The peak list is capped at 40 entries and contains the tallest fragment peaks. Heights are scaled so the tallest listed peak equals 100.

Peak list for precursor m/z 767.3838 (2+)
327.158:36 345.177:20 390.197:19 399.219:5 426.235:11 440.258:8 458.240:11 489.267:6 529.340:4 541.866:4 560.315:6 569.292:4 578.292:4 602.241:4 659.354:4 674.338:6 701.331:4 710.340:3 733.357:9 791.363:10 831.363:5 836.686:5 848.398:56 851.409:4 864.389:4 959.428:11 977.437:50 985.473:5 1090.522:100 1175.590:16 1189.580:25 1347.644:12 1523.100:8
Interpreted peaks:
* 390.197 = y3 +DKQ
* 489.267 = y4 +V
* 791.363 = y7 +GC[+71.0371]A
* 848.398 = y8 +G
* 977.437 = y9 +E
* 1090.522 = y10 +L
* 1189.580 = y11 +V
* 1347.644 = y13 +GT
* 674.338 = y13^2
* 345.177 = b4
* 831.363 = y8-NH3
* 959.428 = y9-H2O
* 426.235 = b5-H2O
ID: VSGTVLEGGC[+71.0371]AVDKQ
Reliability: 70%
Close rivals: something unlisted (prob. 30%)

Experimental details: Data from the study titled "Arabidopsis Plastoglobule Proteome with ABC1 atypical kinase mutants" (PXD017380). The sample material stems from Arabidopsis thaliana. Sample details: strain: Col-0; time: 2.5 weeks growth; medium: soil, 16 hour photoperiod. Proteolysis: trypsin. The instrument in this experiment was Q Exactive.